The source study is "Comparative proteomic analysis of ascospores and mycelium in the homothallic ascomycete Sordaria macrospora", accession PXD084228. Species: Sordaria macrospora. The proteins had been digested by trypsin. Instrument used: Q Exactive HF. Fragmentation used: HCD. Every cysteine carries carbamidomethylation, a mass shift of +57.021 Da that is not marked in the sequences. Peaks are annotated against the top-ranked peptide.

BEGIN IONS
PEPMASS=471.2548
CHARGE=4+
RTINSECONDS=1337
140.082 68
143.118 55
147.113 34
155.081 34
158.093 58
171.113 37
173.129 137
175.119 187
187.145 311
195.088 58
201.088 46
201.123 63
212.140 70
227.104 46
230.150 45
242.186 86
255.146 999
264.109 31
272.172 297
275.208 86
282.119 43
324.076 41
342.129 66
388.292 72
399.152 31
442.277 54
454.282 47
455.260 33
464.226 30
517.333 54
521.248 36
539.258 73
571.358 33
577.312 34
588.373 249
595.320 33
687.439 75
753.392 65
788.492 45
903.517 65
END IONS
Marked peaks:
ion	m/z
y1	147.113
a2	187.145
internal GHS-H2O	264.109
y2	275.208
internal GHS	282.119
internal PED	342.129
y3	388.292
internal GPED	399.152
y4	517.333
b6-H2O	577.312
y5	588.373
b6	595.320
y6	687.439
b8	753.392
y7	788.492
y8	903.517
Hits:
* TIGHSVTGPEDTVAELKK: very high
PTMs: none
Molecular formula: C81H136N22O29
Calculated mass: 1880.9844 Da
Mass error: +3.0 ppm
Intensity explained: 33%
Cleavages seen: 10 of 17
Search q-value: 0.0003
Protein match: Phosphomannomutase (SMACR_00611, A0A8S8ZKK7)
Position in protein: 246-263
Protein's organism: Sordaria macrospora
Residues whose order the peaks leave open: T1-V6, T7-G8, P9-E10